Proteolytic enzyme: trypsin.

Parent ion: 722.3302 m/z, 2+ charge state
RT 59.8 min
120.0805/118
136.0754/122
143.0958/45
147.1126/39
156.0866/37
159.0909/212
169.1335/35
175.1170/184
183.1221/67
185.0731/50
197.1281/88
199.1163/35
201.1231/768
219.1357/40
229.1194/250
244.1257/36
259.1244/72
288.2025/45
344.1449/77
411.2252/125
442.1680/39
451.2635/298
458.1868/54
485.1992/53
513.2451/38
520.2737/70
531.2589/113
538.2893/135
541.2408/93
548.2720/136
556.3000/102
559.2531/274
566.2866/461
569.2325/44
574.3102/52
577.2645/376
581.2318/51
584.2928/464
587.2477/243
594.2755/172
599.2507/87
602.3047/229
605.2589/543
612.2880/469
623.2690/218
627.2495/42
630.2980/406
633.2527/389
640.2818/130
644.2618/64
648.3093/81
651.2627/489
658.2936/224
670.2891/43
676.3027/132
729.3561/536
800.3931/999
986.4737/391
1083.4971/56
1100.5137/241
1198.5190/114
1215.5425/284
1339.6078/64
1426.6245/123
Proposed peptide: DLN[Deamidated]NWAYDYLR (99%)
Molecular formula: C66H90N16O21
Monoisotopic mass: 1442.6466 Da
Share of listed intensity explained: 43%
Bonds covered: 9 of 10
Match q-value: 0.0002
Order not fixed by the main ion series: D1-L2
Fragment matches: 136.0754 is imm. Y | 159.0909 is imm. W | 175.1170 is y1 | 201.1231 is a2 | 229.1194 is b2 | 288.2025 is y2 | 344.1449 is b3 | 451.2635 is y3 | 458.1868 is b4 | 566.2866 is y4 | 644.2618 is b5 | 729.3561 is y5 | 800.3931 is y6 | 986.4737 is y7 | 1083.4971 is y8-NH3 | 1100.5137 is y8 | 1198.5190 is y9-NH3 | 1215.5425 is y9